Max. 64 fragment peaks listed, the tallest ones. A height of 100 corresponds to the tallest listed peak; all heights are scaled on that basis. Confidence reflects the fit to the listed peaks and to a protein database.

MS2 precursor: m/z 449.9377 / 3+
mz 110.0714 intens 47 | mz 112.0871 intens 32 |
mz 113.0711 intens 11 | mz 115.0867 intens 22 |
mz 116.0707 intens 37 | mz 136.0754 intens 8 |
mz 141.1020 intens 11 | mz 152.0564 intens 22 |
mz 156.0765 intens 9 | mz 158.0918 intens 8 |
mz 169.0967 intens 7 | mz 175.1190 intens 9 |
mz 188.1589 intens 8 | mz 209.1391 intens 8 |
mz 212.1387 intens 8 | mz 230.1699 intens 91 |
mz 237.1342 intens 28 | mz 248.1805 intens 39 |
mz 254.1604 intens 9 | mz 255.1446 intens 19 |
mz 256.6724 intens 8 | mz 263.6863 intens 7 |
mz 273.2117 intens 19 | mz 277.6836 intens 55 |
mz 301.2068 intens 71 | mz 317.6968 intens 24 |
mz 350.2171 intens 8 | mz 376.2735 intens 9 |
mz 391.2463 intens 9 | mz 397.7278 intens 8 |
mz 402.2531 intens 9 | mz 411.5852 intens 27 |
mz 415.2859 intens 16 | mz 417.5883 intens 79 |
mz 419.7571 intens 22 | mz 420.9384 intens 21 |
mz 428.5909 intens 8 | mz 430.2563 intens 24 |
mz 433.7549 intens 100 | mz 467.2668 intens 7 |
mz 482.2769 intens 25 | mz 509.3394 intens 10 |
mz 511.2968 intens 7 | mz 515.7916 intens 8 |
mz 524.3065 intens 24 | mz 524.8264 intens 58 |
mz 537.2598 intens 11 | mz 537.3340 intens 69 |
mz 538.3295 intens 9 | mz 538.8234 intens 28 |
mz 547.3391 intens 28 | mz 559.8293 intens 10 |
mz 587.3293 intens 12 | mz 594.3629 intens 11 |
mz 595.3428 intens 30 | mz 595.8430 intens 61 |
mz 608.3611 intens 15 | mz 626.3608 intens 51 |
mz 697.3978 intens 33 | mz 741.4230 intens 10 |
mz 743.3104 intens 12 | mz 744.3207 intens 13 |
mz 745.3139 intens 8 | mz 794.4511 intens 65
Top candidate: (tmt)-APRSQPPLPR
Match probability: 70%
Close rivals: (tmt)-ARPSQPPLPR 5%; another sequence or form 25%
Precursor neutral mass: 1346.791 Da
Matched peaks (best match):
- imm. R-NH3, 112.0871
- y1-NH3+, 158.0918
- y1+, 175.1190
- intact tag, 230.1699
- y2-H2O+, 254.1604
- y2-NH3+, 255.1446
- a1+, 273.2117
- b3++, 277.6836
- b1+, 301.2068
- y7++, 397.7278
- b6++, 433.7549
- y8-NH3++, 467.2668
- b7++, 482.2769
- y9-NH3++, 515.7916
- y9++, 524.3065
- b3-NH3+, 537.3340
- b8++, 538.8234
- y7+, 794.4511

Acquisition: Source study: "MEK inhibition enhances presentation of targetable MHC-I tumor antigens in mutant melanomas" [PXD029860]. Origin (species): Homo sapiens. The study asks how MEK inhibition changes the repertoire of MHC-I-presented peptides in NRAS or BRAF mutant melanoma cell lines. Quantitative immunopeptidomics, with ubiquitination and protein expression profiling, compared MEK inhibitor-treated cells with controls to find upregulated tumor antigens that can then be targeted with pMHC-specific T cell engagers and antibody drug conjugates. Protease: trypsin. Acquired on Orbitrap Exploris 480 with HCD.